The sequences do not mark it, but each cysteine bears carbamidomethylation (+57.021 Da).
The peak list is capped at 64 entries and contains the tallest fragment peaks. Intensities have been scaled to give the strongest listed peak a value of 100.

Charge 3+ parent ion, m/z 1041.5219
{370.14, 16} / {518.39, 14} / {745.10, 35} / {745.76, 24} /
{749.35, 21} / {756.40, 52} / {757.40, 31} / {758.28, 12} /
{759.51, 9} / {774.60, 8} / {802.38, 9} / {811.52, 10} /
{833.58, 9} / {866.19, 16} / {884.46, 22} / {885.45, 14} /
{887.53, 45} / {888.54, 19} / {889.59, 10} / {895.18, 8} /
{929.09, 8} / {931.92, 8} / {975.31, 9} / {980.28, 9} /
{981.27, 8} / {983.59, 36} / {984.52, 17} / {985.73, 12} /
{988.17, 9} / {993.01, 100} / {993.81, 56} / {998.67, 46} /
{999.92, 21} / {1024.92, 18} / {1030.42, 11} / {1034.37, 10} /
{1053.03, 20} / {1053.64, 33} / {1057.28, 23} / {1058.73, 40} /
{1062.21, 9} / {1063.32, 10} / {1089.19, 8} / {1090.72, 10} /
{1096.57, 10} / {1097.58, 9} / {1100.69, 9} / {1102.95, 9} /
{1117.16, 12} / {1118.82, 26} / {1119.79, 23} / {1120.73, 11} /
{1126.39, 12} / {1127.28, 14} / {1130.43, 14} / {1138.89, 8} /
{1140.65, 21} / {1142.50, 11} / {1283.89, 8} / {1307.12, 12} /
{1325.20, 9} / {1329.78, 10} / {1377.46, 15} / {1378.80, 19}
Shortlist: {"GGAALPPPLLPPGDSEIEEGEIVQPEEEPR": "probable"}
PTMs: none
Monoisotopic mass: 3121.5455 Da
Error: -0.5 ppm
Bond coverage: 8 of 29
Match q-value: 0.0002
From protein: Splicing factor, arginine/serine-rich 19 (SCAF1, Q9H7N4)
Residues: 375-404
Protein's organism: Homo sapiens
Identified fragments:
- b5, 370.14
- y6, 756.40
- y6 isotope, 757.40
- b9, 774.60
- y7, 884.46
- y7 isotope, 885.45
- b10, 887.53
- b10 isotope, 888.54
- y8, 983.59
- y17^2, 993.01
- a12, 1053.64
- y9, 1096.57
- y9 isotope, 1097.58
- y20^2, 1118.82
- y25^2, 1377.46

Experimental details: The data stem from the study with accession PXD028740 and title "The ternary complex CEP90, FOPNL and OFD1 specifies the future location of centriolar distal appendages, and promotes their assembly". The biological source of the sample is Homo sapiens. The peptides result from digestion with trypsin. For these measurements the instrument was Orbitrap Fusion and fragmentation was done by CID. Expect fragment mass errors of up to 0.5 m/z.